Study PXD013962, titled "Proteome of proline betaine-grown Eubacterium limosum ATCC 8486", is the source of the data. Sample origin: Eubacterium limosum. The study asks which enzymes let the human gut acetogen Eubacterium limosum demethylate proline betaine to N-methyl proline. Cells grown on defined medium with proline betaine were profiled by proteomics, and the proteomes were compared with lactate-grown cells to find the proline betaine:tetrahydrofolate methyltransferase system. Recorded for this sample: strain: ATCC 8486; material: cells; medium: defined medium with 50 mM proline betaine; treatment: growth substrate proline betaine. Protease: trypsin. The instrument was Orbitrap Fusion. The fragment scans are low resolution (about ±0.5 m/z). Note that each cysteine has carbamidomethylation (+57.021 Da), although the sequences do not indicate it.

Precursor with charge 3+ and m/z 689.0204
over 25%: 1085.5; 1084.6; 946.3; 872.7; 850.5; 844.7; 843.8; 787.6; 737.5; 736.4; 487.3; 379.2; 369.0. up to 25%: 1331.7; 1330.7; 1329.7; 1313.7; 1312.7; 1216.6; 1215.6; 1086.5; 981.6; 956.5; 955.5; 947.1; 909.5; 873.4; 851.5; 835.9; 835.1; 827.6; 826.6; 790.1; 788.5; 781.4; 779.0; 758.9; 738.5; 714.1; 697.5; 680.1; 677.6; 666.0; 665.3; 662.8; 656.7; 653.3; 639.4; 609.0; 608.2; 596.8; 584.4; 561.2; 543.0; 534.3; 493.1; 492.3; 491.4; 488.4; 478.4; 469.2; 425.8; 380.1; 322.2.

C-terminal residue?
That is arginine (R).

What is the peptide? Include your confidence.
#1 LPYLPLEEEMNPFLGFR (0.99)

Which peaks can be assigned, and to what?
y2 (322.2); y3 (379.2); y4 (492.3); y5 (639.4); y6 (736.4); y6++ (369.0); y7 (850.5); y7++ (425.8); y8 (981.6); y8++ (491.4); y13++ (790.1); b4 (487.3); b5 (584.4); b6 (697.5); b7 (826.6); b8 (955.5); b8++ (478.4); b9 (1084.6); b9++ (543.0); b10 (1215.6); b10++ (608.2); b11 (1329.7); b11++ (665.3); b12++ (714.1); b13++ (787.6); b14++ (843.8); b15++ (872.7); b16++ (946.3); b11-NH3 (1312.7); b14-H2O++ (835.1); y3 M+1 (380.1); b4 M+1 (488.4); y6 M+1 (737.5); b7 M+1 (827.6); y7 M+1 (851.5); b8 M+1 (956.5); b9 M+1 (1085.5); b10 M+1 (1216.6); b11-NH3 M+1 (1313.7); b11 M+1 (1330.7)